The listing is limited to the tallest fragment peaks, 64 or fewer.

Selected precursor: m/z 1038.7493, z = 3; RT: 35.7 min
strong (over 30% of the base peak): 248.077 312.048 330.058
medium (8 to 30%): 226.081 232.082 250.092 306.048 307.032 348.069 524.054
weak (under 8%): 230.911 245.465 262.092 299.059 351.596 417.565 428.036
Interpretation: unknown
Neutral mass: 3113.226 Da

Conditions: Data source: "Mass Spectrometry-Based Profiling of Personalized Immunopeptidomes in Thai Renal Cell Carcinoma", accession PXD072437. The sample was obtained from Homo sapiens. Sample conditions: material: kidney tumour tissue; clinical group: renal cell carcinoma; extract: HLA class I immunopeptides (W6/32 immunoprecipitation); fraction: 3. Measurement was carried out with no protease digestion. Note that the instrument was Q Exactive HF.